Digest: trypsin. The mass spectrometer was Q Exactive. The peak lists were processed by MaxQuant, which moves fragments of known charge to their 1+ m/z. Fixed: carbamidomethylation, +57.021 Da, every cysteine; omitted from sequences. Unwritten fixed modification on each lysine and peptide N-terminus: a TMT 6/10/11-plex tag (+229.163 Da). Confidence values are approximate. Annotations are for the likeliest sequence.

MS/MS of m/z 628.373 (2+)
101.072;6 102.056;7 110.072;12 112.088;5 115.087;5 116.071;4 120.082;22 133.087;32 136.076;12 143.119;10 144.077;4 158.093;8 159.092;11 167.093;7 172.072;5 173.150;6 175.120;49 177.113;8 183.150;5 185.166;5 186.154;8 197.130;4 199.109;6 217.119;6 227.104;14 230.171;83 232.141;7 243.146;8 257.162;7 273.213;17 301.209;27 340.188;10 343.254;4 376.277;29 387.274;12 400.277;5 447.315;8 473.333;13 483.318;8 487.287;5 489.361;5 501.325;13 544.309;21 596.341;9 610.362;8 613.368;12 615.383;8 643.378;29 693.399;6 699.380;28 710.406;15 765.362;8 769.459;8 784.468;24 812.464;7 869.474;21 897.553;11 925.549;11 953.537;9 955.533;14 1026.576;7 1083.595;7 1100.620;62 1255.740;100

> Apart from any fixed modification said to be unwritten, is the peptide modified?
No modification to report.

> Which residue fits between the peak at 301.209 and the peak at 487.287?
Gap of 186.078 observed, consistent with residue mass 186.079 for tryptophan (W).

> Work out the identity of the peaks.
1255.740 prec, 230.171 cleaved tag, 175.120 y1, 643.378 b4, 301.209 b1, 544.309 b3, 869.474 b6, 273.213 a1, 955.533 y8, 387.274 y3, 613.368 y5, 159.092 imm W, 340.188 internal-PEL, 596.341 y5-17, 615.383 a4, 769.459 y7, 158.093 y1-17, 102.056 imm E, 257.162 y2-17, 112.088 imm R-17, 487.287 b2

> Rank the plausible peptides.
AWGVPELVR
How sure: 0.99

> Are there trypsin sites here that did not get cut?
The peptide contains none.

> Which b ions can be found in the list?
b1, b2, b3, b4 and b6.

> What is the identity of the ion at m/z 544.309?
At m/z 544.309 the ion is b3, which denotes the first 3 residues (AWG), charge 1+.